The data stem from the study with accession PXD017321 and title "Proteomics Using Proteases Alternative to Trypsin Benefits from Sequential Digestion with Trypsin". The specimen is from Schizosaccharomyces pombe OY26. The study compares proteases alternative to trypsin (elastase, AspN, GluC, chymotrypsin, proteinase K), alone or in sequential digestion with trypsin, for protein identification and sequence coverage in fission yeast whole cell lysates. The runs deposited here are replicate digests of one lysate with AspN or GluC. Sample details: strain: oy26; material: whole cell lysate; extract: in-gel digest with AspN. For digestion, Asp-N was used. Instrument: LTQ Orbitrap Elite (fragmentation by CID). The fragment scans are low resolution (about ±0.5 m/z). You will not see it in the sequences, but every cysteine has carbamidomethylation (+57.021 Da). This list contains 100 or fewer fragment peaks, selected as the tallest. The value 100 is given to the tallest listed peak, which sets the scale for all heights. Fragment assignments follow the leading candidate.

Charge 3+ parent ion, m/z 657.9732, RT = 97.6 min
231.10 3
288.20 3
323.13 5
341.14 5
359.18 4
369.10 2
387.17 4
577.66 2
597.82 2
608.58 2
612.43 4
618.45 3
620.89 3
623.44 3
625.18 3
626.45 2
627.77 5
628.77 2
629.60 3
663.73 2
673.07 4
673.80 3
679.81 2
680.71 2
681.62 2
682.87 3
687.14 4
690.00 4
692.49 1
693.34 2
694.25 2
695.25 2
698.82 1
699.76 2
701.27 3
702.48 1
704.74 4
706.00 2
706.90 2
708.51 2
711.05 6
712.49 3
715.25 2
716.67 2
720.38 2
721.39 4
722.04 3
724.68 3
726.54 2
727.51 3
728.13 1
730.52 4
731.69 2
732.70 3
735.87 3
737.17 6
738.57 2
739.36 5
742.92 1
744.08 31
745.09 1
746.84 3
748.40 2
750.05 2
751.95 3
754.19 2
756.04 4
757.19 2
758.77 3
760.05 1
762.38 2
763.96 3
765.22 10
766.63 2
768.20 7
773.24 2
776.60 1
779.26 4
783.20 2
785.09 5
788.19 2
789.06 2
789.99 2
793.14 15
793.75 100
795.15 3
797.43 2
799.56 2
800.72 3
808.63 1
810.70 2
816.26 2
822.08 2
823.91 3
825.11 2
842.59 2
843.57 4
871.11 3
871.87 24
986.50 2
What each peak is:
693.34	y12^2
744.08	y13^2 +T
793.75	y14^2 +V
871.87	y16^2 +GV
231.10	b2 +DD
288.20	b3 +G
387.17	b4 +V
765.22	y7-NH3
Best match: DDGVVTMLEETRHGLENG
Confidence in the match: strong, 90%
PTMs: none
Formula: C80H130N24O32S
Theoretical neutral mass: 1970.9004 Da
Precursor mass error: -1.3 ppm
Share of listed intensity explained: 41%
Cleavages seen: 5 of 17
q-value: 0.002
From protein: Ubiquitin-activating enzyme E1 1 (ptr3, O94609)
Protein positions: 190-207
Residues whose order the peaks leave open: M7-G18